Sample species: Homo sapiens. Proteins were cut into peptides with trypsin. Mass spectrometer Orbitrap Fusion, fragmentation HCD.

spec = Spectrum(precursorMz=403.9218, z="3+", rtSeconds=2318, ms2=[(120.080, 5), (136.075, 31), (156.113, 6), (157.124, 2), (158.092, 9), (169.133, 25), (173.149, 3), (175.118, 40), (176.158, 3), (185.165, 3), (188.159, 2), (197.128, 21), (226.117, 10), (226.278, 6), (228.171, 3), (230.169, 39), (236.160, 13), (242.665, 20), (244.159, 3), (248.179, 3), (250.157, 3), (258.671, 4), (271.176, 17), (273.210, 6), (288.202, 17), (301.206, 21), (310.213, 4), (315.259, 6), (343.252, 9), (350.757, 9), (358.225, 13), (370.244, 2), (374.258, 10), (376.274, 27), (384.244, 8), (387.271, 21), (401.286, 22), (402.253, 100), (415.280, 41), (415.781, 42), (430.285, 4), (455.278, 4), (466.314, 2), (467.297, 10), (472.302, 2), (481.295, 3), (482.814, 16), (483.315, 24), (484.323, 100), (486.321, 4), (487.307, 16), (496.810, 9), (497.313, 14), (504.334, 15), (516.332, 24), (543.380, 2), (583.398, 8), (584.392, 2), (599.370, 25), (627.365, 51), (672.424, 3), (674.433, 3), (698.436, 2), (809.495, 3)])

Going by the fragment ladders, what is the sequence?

Since the precursor at m/z 403.9218 has charge 3+, its neutral mass is 1208.744 Da.

The y series goes from the C-terminus, and its starting value is water plus a proton (19.018):
y1 175.118: +156.100 = R
y2 288.202: +113.084 = L/I
y3 387.271: +99.069 = V
y4 484.323: +97.052 = P
Between the last y ion and the whole peptide (MH+): 725.43 = an unresolved gap

The b series is read from the N-terminus and starts from a proton (1.007):
b1 301.206: +300.199 = A with the terminal +229.16
b2 402.253: +101.047 = T
b4 627.365: +225.112 = a gap that may be P + Q (this step gives no order)

Between the cleavages of b 627.365 and y 484.323, by the precursor mass: 99.07 = V

From these steps alone: (+229.16)-AT<gap 225.112>VPVLR. Leu and Ile weigh the same, so both are written L.

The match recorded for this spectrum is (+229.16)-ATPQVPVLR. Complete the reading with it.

- PQ: calculated 225.111, observed 225.112
Its calculated mass is 1208.744 Da, and the precursor gives 1208.744.

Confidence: 99%
Peak assignments:
402.253 → b2
484.323 → y4
627.365 → b4
175.118 → y1
230.169 → tag ion
169.133 → VP-28 internal
599.370 → a4
197.128 → VP internal
387.271 → y3
301.206 → b1
242.665 → y4^2
288.202 → y2
271.176 → y2-17
467.297 → y4-17
374.258 → a2
226.117 → PQ internal
158.092 → y1-17
384.244 → b2-18
273.210 → a1
310.213 → PVL internal
455.278 → y8^2
481.295 → b3-18
370.244 → y3-17
466.314 → y4-18